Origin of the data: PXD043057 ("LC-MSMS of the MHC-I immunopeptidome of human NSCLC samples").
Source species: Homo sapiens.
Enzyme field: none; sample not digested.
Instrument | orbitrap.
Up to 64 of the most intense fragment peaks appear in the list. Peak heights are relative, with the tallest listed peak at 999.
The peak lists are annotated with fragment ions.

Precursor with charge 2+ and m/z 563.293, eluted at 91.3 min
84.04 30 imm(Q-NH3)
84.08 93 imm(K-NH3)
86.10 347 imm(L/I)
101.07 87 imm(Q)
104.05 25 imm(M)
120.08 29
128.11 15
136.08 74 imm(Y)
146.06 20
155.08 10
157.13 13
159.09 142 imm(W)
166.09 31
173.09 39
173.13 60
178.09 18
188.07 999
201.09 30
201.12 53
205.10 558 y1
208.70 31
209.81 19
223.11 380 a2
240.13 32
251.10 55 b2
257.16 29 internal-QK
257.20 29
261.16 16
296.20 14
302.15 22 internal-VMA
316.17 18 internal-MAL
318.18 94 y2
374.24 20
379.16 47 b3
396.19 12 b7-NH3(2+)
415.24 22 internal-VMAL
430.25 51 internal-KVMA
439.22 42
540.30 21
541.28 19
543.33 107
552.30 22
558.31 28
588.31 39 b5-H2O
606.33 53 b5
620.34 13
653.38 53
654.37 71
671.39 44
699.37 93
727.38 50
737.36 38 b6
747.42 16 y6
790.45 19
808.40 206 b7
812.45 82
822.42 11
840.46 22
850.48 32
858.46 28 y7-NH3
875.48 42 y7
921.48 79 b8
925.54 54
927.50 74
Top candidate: SYQKVMALW
Conf.: secure
Modifications: none; Chemical formula: C53H80N12O13S; Theoretical neutral mass: 1124.5689 Da; Intensity explained: 53%; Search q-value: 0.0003; Protein: Microtubule-actin cross-linking factor 1, isoforms 1/2/3/4/5 (MACF1, Q9UPN3); Protein's organism: Homo sapiens; Order not fixed by the main ion series: S1-Y2, K4-V5
Probable co-eluting peptide: VTIIFIYEK [z=2] - b2 at 201.12 | y3 at 439.22 | y4 at 552.30 | y5 at 699.37 | y6 at 812.45 | y7 at 925.54